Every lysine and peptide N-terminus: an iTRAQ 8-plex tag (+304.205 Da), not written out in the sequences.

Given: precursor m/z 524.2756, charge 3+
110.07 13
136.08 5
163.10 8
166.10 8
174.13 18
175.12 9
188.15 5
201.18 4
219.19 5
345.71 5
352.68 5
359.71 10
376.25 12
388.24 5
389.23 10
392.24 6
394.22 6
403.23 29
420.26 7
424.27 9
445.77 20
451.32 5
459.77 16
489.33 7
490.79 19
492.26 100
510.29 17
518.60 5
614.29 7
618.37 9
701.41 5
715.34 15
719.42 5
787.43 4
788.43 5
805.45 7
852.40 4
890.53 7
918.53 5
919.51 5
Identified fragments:
175.12: y1
614.29: y4
715.34: y5
852.40: y6
376.25: b1
489.33: b2
618.37: b3
719.42: b4
701.41: b4-H2O
518.60: p-NH3+++
110.07: imm H
136.08: imm Y
Suggested sequence: ALETHTYFER
Probability correct: 99%
Chemical formula: C64[13C]7H107N18[15N]O21
Theoretical neutral mass: 1569.8094 Da
Precursor error: -2.8 ppm
Explained intensity: 21%
Bonds covered: 7 of 9
Observed mass: 1569.805 Da

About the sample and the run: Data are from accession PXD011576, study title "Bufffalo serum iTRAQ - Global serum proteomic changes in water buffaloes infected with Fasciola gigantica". Origin (species): Bos taurus. Sample conditions: material: serum; extract: abundant protein depletion (ProteoMiner), tryptic peptides. Digestion of the proteins employed trypsin. Instrument and fragmentation method: LTQ Orbitrap, HCD.